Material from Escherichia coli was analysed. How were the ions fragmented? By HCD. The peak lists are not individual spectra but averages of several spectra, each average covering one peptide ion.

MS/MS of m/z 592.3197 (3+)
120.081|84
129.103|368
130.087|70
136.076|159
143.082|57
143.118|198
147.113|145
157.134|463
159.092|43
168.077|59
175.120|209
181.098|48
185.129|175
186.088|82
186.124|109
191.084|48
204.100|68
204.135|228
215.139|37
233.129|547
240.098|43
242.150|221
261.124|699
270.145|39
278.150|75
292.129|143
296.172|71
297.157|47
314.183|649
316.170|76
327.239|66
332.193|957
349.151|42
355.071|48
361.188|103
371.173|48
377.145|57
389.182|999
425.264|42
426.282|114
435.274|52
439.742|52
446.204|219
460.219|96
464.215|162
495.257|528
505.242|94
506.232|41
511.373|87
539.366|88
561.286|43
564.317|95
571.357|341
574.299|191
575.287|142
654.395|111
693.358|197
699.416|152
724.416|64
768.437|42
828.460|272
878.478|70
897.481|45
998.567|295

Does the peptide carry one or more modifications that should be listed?
No modifications to list.

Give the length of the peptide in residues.
A total of 16 residues.

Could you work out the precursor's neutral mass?
1773.937 Da, from (m/z − 1.00728) × 3.

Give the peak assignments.
y1 (175.12), y3 (435.27), y4 (564.32), y5 (693.36), y7 (878.48), y7^2 (439.74), y10^2 (561.29), b4 (426.28), b5 (539.37), b6 (654.40), b8 (768.44), b9 (897.48), y8-H2O^2 (495.26), b2-NH3^2 (120.08), a5 (511.37)

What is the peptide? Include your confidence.
RVLGIDGGEGKEELFR, probability 99%